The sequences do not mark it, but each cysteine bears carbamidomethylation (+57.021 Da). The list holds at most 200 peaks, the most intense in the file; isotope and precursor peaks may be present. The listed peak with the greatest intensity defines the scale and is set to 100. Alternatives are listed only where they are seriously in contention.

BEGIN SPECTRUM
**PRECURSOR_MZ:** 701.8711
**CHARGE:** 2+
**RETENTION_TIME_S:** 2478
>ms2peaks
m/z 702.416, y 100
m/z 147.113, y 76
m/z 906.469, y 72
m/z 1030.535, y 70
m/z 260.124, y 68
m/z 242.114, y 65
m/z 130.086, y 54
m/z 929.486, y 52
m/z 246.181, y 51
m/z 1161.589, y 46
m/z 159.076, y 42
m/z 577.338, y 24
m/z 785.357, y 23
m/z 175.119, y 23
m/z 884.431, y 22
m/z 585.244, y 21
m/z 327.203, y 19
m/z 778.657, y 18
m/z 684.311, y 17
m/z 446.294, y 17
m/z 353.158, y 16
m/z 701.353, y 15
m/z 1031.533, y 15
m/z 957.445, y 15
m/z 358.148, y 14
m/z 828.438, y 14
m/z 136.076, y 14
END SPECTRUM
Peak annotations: 147.113 = y1 +K | 246.181 = y2 +V | 446.294 = y4 +TV | 577.338 = y5 +M | 828.438 = y7 +NH | 929.486 = y8 +T | 1030.535 = y9 +T | 159.076 = b2 +TG | 260.124 = b3 +T | 957.445 = b9 | 130.086 = y1-NH3 | 242.114 = b3-H2O | 353.158 = int TNH | 1031.533 = y9 isotope
Interpretation: TGTLTTNHMTVVK
Est. probability: 0.99
Molecular formula: C59H103N17O20S
Monoisotopic mass: 1401.7286 Da
Precursor mass error: -0.7 ppm
Intensity explained: 59%
Bonds covered: 9 of 12
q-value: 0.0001
Residues the ladder does not order: T1-G2, N7-H8, T10-V11

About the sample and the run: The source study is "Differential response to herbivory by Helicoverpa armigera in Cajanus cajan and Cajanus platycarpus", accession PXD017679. The origin of the sample is Cajanus cajan. Sample details: material: leaf. The protease here was trypsin. Recorded on Q Exactive HF.